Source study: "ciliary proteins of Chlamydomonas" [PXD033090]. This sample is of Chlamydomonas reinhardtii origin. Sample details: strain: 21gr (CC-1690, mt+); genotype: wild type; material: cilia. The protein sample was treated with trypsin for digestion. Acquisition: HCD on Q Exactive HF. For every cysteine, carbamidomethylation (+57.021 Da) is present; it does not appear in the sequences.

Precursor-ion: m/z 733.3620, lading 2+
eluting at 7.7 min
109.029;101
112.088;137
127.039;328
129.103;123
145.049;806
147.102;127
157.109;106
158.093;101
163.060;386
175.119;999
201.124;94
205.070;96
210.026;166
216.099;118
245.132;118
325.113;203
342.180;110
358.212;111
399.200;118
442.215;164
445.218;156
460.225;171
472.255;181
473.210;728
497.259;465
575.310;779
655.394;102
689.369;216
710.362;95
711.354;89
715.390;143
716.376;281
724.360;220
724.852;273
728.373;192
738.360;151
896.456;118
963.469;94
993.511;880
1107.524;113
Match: GGSDRPPAPGASGPSR [90%]
Elemental formula: C59H96N22O22 | Share of listed intensity explained: 60% | From protein: Uncharacterized protein (CHLRE_03g199871v5, A0A2K3DZJ7) | Position in protein: 968-983 | Order not shown by the fragments: G1-D4, P7-A8, P9-A11, S12-G13, P14-S15
Ions assigned: {"y1": 175.119, "y8": 728.373, "y10": 896.456, "y11": 993.511, "y11++": 497.259, "y12++": 575.310, "b5": 473.210, "b8": 738.360, "b11": 963.469, "b13": 1107.524, "y1-H2O": 157.109, "y1-NH3": 158.093, "y3-NH3": 342.180, "y4-NH3": 399.200, "y8-H2O": 710.362, "a5": 445.218, "precursor-H2O++": 724.360, "precursor-NH3++": 724.852, "internal-GAS": 216.099, "R-NH3 immonium": 112.088}